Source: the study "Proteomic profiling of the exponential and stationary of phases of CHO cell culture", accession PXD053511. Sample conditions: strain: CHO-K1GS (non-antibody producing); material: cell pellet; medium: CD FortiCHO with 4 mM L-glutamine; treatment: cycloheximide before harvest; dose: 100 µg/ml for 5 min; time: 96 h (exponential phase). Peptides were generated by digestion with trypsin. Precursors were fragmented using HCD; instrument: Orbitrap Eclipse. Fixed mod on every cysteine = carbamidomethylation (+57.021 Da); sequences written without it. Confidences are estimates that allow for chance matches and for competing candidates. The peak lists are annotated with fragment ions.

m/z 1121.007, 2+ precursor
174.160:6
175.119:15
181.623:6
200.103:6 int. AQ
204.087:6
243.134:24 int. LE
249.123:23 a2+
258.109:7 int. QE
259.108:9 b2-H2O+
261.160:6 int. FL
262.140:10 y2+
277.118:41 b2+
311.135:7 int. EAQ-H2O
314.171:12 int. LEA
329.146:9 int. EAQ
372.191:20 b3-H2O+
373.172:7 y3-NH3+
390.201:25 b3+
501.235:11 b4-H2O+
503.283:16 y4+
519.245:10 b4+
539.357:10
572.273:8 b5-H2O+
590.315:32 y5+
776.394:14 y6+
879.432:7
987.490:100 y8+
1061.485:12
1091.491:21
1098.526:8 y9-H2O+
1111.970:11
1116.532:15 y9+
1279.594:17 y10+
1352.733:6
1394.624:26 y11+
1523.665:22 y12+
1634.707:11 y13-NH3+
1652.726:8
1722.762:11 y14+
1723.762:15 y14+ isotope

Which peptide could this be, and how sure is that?
EFLEAQEDYEPNWSLQDK
Confidence: 99%
Runners-up: none found

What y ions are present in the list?
y2, y4, y5, y6, y8, y9, y10, y11, y12 and y14.

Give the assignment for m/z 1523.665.
m/z 1523.665 is y12+: the last 12 residues (EDYEPNWSLQDK), charge 1+.